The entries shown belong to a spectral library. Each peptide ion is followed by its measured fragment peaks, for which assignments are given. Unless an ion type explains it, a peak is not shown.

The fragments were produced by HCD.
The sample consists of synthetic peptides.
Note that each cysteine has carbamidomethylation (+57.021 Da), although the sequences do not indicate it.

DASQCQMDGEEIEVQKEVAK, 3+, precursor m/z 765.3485
147.113=30 (y1)
159.077=251 (a2)
187.072=268 (b2)
198.088=35 (internal-SQ-H2O)
216.098=221 (internal-SQ)
218.150=39 (y2)
246.109=28 (a3)
256.093=70 (b3-H2O)
274.104=120 (b3)
289.096=38 (internal-QC)
376.129=36 (internal-SQC)
384.152=136 (b4-H2O)
402.162=82 (b4)
522.310=31 (y9^2+)
562.193=83 (b5)
674.316=188 (y17^3+)
679.862=123 (y12^2+)
690.250=36 (b6)
702.416=35 (y6)
703.327=497 (y18^3+)
727.007=33 (y19^3+)
727.341=49 (y19^3+ isotope)
737.377=268 (y13^2+)
759.344=211 (parent-H2O^3+)
801.482=39 (y7)
802.896=366 (y14^2+)
857.921=30 (y15-H2O^2+)
858.416=144 (y15-NH3^2+)
866.926=377 (y15^2+)
930.528=43 (y8)
937.932=26 (y16-H2O^2+)
938.431=98 (y16-NH3^2+)
946.941=1000 (y16^2+)
1001.965=27 (y17-H2O^2+)
1002.458=133 (y17-NH3^2+)
1010.971=167 (y17^2+)
1045.976=33 (y18-NH3^2+)
1054.487=219 (y18^2+)
Match confidence: firm, 99%

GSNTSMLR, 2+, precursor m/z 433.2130
117.066=198 (a2)
127.050=45 (b2-H2O)
145.061=324 (b2)
175.119=199 (y1)
184.072=33 (internal-SN-H2O)
188.103=73 (internal-NT-CO)
198.087=26 (internal-NT-H2O)
202.082=59 (internal-SN)
216.098=125 (internal-NT)
241.092=67 (b3-H2O)
259.104=83 (b3)
288.202=175 (y2)
295.160=44 (y5-H2O^2+)
332.156=35 (a4)
342.141=81 (b4-H2O)
352.181=634 (y6-H2O^2+)
352.673=380 (y6-NH3^2+)
360.151=132 (b4)
361.186=78 (y6^2+)
395.697=156 (y7-H2O^2+)
396.192=144 (y7-NH3^2+)
419.243=341 (y3)
424.208=766 (parent-H2O^2+)
429.172=36 (b5-H2O)
488.264=32 (y4-H2O)
506.275=1000 (y4)
589.312=73 (y5-H2O)
607.322=697 (y5)
703.357=119 (y6-H2O)
704.341=203 (y6-NH3)
721.365=449 (y6)
Match confidence: firm, 99%